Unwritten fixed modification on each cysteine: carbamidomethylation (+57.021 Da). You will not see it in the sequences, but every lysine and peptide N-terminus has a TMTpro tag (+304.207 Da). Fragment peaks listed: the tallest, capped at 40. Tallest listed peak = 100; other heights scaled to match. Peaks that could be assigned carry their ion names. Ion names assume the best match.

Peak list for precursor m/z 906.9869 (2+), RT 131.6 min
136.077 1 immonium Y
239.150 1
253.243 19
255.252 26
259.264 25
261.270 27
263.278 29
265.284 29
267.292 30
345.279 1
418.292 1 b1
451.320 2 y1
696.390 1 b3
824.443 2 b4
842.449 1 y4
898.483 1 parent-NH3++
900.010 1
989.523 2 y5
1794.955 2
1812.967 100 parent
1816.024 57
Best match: IDYQFFEDK (90%)
Modified residues: only the fixed ones; Monoisotopic mass: 1811.9591 Da; Error: +0.1 ppm; Matched intensity: 31%; Cleavages seen: 5 of 8; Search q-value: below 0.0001; Order not fixed by the main ion series: D2-Y3, F6-D8

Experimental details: The sample is from Cricetulus griseus. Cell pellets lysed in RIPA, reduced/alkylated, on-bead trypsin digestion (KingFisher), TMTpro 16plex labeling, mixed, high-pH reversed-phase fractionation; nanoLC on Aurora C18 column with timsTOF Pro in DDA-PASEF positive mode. Sample conditions: run type: fraction series; strain: CHO-K1 GS; material: cells; extract: tryptic peptides, high pH reversed-phase fraction; fraction: fraction 3. Digest: trypsin. The measurements were made on timsTOF Pro.